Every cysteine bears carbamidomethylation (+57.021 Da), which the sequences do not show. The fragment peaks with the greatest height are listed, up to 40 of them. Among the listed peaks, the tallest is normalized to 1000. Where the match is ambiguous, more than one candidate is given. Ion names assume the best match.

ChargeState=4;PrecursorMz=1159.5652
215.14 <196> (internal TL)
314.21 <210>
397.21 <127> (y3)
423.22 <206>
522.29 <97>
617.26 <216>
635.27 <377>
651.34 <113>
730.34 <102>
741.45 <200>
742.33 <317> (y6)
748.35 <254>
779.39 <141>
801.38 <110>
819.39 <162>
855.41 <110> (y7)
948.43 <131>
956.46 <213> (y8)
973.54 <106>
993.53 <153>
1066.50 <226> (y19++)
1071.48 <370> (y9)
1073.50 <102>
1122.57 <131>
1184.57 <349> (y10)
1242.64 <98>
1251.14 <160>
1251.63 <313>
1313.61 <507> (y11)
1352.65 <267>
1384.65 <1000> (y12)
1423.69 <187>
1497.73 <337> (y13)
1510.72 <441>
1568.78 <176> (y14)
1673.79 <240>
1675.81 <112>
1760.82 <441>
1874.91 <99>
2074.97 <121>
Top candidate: [Acetyl]-NFSVFYYEILNSPEKACSLAKTAFDEAIAELDTLSEESYK
Confidence: fairly high, 85%
Other candidates: anything else (very low, 15%)
Modifications: acetylation on the N-terminus | Chemical formula: C209H312N46O71S | Precursor mass error: +8.2 ppm | Bond coverage: 11 of 39 | Precursor neutral mass: 4634.232 Da | Order not shown by the fragments: N1-K21, T22-E26, S35-E37, S38-K40

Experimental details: The analysed material came from Homo sapiens. The spectra were recorded with HCD fragmentation.